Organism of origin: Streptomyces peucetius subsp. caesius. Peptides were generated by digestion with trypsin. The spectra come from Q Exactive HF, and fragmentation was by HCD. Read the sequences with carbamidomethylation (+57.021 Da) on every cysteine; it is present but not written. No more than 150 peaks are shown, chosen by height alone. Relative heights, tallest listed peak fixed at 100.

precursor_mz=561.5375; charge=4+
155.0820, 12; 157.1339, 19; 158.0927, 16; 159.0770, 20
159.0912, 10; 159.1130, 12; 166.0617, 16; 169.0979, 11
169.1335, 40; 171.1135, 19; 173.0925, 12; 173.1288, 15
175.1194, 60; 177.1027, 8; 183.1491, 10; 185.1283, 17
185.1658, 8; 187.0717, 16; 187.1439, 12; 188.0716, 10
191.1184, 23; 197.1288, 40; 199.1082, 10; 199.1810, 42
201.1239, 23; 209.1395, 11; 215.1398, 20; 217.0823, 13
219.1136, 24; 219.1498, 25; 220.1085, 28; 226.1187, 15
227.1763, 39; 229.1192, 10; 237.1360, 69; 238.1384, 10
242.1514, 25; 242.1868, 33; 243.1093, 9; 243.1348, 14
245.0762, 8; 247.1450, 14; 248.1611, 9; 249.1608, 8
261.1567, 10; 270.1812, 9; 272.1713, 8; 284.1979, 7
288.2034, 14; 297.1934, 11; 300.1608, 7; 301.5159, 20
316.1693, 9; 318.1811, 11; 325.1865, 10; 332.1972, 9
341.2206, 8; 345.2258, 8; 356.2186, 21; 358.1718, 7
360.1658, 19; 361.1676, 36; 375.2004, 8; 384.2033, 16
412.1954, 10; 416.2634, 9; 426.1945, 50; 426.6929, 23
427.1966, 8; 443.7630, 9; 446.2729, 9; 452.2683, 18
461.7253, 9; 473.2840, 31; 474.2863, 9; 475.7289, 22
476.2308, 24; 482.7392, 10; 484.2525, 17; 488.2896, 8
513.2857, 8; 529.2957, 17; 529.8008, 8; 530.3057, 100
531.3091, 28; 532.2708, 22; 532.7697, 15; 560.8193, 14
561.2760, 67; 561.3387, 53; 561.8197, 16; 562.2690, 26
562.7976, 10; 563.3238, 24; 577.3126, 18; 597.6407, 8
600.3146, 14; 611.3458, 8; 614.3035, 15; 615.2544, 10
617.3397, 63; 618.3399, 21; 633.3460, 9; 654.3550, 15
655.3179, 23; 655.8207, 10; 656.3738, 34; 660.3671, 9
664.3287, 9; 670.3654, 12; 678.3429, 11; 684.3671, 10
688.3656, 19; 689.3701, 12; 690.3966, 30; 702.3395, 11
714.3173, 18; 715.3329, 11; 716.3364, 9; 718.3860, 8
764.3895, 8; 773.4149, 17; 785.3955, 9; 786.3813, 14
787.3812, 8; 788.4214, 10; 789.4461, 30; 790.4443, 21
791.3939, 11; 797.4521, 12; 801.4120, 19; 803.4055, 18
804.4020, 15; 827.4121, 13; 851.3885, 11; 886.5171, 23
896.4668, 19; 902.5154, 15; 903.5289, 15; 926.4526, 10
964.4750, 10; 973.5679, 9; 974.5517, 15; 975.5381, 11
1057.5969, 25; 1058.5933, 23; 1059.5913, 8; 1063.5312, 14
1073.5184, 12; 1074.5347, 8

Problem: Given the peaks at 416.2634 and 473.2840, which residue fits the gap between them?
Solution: That is a gap of 57.0206, so it matches glycine (G) (residue mass 57.0215).

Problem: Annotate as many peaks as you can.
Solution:
158.0927  y1-17
175.1194  y1
209.1395  a2
237.1360  b2
238.1384  b2 M+1
243.1093  int. GGQ
288.2034  y2
384.2033  b3
416.2634  y3
426.1945  b8(2+)
426.6929  b8(2+) M+1
427.1966  b8(2+) M+2
473.2840  y4
474.2863  y4 M+1
475.7289  b9(2+)
476.2308  b9(2+) M+1
513.2857  y5-17
530.3057  y5
531.3091  y5 M+1
532.2708  b10(2+)
532.7697  b10(2+) M+1
600.3146  y6-17
617.3397  y6
618.3399  y6 M+1
655.3179  b12-18(2+)
655.8207  b12-18(2+) M+1
664.3287  b12(2+)
670.3654  y7-18
688.3656  y7
689.3701  y7 M+1
714.3173  b7
785.3955  y8-18
786.3813  y8-17
787.3812  y8-17 M+1
803.4055  y8
804.4020  y8 M+1
851.3885  b8
1063.5312  b10

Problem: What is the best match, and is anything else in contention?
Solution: VHFGSADHVLYTLDASGGQLR, probability 99%

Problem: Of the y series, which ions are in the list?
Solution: y1, y2, y3, y4, y5, y6, y7 and y8.

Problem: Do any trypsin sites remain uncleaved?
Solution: None were missed.

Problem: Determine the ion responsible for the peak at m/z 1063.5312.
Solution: It is b10 at m/z 1063.5312: the first 10 residues (VHFGSADHVL), charge 1+.

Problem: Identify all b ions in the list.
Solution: b2, b3, b7, b8, b9, b10 and b12.